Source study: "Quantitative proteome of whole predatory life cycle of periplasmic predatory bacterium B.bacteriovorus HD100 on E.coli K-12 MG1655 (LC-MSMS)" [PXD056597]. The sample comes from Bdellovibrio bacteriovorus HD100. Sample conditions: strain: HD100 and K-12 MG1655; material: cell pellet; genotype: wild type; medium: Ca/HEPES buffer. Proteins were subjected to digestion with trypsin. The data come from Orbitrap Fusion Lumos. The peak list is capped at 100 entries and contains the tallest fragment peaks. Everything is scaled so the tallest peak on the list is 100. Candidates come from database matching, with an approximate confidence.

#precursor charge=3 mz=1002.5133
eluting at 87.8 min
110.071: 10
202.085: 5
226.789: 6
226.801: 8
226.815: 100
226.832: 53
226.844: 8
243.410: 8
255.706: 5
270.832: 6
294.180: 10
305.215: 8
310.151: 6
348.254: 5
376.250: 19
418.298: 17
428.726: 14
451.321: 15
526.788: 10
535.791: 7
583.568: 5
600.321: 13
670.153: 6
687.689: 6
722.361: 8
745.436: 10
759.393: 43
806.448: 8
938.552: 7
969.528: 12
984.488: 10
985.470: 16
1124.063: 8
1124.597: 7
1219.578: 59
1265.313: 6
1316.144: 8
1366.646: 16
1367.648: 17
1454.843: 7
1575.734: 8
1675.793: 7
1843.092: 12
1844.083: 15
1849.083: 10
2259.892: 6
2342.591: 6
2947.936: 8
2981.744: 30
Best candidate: [TMTpro]-APNGDPITFLTAHFPSQANPTYWR
Certainty: highly likely
Mods: a TMTpro tag on the N-terminus | Formula: C133[13C]7H202N34[15N]2O38 | Share of listed intensity explained: 32% | Bonds covered: 7 of 23 | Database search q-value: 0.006 | Neutral mass: 3004.518 Da
Assigned peaks: 110.07 = Imm-H, 305.22 = whole tag, 310.15 = TAH internal, 348.25 = a_1, 376.25 = b_1, 722.36 = y_5, 759.39 = b_5, 969.53 = b_7, 1124.06 = y_19++, 1219.58 = y_10, 1366.65 = y_11, 1367.65 = y_11 13C, 1675.79 = y_14